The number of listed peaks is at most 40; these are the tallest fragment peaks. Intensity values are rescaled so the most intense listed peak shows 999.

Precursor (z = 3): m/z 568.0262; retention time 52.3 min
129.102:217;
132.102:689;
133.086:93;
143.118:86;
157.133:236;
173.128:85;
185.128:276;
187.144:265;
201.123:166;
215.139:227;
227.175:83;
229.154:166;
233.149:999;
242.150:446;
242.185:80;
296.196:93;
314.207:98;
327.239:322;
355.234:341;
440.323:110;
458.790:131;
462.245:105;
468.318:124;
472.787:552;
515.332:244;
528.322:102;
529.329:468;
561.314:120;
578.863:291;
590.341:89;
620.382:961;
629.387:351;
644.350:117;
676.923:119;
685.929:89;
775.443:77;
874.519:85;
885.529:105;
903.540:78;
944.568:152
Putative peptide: LAGLLKPGGHLVTLVTL
Reliability: secure
Not ruled out: -
Modified residues: none | Chemical formula: C80H140N20O20 | Monoisotopic mass: 1701.0553 Da | Mass error: +0.9 ppm | Bonds covered: 11 of 16 | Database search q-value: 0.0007 | Measured neutral mass: 1701.057 Da | Specificity: one end was not made by the enzyme
Ion assignments: y1 132.102, a2 157.133, internal VT-CO 173.128, b2 185.128, internal VT 201.123, y2-H2O 215.139, internal LL 227.175, y2 233.149, b3 242.150, internal LK 242.185, y3-H2O 314.207, a4 327.239, b4 355.234, a5 440.323, internal PGGHL 462.245, b5 468.318, b10²⁺ 472.787, b11²⁺ 529.329, internal PGGHLV 561.314, b12²⁺ 578.863, b13-H2O²⁺ 620.382, b13²⁺ 629.387, b14-H2O²⁺ 676.923, b14²⁺ 685.929, b10 944.568

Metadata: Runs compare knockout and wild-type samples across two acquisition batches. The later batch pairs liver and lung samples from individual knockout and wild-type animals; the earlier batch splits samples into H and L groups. Conditions of this sample: material: lung. The proteins were cleaved with trypsin. Tandem mass spectra were obtained by HCD.